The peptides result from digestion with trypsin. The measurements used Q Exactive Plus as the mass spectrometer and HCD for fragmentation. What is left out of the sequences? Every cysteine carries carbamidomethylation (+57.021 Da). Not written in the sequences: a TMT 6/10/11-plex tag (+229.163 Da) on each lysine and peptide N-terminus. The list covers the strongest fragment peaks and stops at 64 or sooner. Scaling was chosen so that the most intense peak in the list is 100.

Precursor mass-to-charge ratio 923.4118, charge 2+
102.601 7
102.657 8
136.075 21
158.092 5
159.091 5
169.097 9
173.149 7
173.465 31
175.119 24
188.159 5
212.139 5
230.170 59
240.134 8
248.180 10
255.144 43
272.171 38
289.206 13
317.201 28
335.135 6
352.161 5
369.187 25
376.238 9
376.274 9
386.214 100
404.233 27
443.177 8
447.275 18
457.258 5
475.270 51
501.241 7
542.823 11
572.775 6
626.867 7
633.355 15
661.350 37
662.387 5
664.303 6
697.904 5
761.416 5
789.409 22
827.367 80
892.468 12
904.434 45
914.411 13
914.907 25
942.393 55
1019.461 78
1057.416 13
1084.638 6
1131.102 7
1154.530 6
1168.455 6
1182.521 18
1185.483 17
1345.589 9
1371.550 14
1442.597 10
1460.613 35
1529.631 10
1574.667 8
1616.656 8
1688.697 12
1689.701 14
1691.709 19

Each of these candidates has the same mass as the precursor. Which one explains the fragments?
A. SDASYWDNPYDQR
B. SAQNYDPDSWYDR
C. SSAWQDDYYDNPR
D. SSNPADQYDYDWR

Candidate C. b and y ions with a match: 3 for A, 3 for B, 23 for C and 5 for D.

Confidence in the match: 99%
Ion assignments:
136.075	imm Y
158.092	y1-NH3
159.091	imm W
175.119	y1
230.170	whole tag
255.144	y2-NH3
272.171	y2
289.206	a1
317.201	b1
369.187	y3-NH3
376.238	a2
386.214	y3
404.233	b2
447.275	a3
457.258	b3-H2O
475.270	b3
501.241	y4
633.355	a4
661.350	b4
664.303	y5
761.416	a5
789.409	b5
827.367	y6
904.434	b6
914.411	p-H2O++
914.907	p-NH3++
942.393	y7
1019.461	b7
1057.416	y8
1154.530	a8
1168.455	y9-NH3
1182.521	b8
1185.483	y9
1345.589	b9
1371.550	y10
1442.597	y11
1460.613	b10
1529.631	y12
1574.667	b11